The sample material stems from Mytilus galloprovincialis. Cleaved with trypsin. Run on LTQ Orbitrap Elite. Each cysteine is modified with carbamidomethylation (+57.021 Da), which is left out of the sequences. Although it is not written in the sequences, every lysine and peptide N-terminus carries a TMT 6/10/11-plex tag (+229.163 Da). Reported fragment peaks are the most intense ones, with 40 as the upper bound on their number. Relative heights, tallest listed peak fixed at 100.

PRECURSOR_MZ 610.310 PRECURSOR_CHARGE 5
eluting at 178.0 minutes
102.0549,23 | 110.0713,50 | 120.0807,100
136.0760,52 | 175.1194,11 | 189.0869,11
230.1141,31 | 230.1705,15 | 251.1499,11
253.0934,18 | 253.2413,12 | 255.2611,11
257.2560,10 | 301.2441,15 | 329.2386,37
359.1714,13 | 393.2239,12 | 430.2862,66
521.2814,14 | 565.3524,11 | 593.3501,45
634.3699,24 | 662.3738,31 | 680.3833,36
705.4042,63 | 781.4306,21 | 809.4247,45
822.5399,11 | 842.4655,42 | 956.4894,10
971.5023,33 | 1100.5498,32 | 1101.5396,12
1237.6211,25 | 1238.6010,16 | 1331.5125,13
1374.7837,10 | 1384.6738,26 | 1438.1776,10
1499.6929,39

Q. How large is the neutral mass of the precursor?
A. Neutral mass = 5 × (m/z − 1.00728) = 3046.514 Da.

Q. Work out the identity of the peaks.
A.
175.1194: y1
393.2239: y3
521.2814: y4
634.3699: y5
705.4042: y6
842.4655: y7
971.5023: y8
1100.5498: y9
1237.6211: y10
1384.6738: y11
1499.6929: y12
329.2386: b1
430.2862: b2
593.3501: b3
680.3833: b4
809.4247: b5
956.4894: b6
662.3738: b4-H2O
301.2441: a1
565.3524: a3
781.4306: a5
230.1141: int TQ
251.1499: int IH
253.0934: int HD
102.0549: imm E
110.0713: imm H
120.0807: imm F
136.0760: imm Y
230.1705: whole tag

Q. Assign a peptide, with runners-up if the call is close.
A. VTYSEFTQLIHDFHEEHALQAFR
Confidence: near certain, 99%
Lower-ranked matches: none close

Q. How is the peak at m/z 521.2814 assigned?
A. mz=521.2814; ion=y4; description=the last 4 residues (QAFR), charge 1+